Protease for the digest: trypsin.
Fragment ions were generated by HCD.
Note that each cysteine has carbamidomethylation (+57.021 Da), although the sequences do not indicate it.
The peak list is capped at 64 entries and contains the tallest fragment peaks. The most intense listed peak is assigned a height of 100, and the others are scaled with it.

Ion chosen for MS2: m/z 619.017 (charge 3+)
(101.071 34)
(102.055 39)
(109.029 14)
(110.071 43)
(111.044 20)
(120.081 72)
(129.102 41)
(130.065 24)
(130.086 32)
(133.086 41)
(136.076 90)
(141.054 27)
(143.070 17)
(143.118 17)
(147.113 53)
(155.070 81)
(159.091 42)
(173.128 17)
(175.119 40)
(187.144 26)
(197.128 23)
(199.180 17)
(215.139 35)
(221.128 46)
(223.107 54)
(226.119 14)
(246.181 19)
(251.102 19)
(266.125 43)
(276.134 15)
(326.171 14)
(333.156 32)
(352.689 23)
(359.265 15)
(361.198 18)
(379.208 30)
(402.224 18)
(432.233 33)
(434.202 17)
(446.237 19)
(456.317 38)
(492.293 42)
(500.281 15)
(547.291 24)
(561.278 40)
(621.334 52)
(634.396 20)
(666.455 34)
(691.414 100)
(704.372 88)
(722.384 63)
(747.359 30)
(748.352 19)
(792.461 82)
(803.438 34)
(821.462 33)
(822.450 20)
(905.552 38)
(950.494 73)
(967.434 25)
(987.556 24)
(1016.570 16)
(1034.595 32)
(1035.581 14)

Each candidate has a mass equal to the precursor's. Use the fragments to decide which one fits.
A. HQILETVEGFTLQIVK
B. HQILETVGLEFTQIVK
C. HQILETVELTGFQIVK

Option C. Match counts for b and y ions: 12 for A, 10 for B and 14 for C.

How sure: confident, 99%
Annotated peaks: 101.071 -> imm(Q); 102.055 -> imm(E); 110.071 -> imm(H); 120.081 -> imm(F); 129.102 -> y1-H2O; 130.086 -> y1-NH3; 147.113 -> y1; 187.144 -> LT-CO internal; 197.128 -> LT-H2O internal; 215.139 -> LT internal; 246.181 -> y2; 266.125 -> b2; 276.134 -> FQ internal; 333.156 -> GFQ internal; 352.689 -> b6-H2O 2+; 359.265 -> y3; 361.198 -> b3-H2O; 379.208 -> b3; 402.224 -> b7-H2O 2+; 434.202 -> TGFQ internal; 446.237 -> GFQI internal; 492.293 -> b4; 621.334 -> b5; 634.396 -> y5; 691.414 -> y6; 704.372 -> b6-H2O; 722.384 -> b6; 792.461 -> y7; 803.438 -> b7-H2O; 905.552 -> y8; 950.494 -> b8; 1016.570 -> y9-H2O; 1034.595 -> y9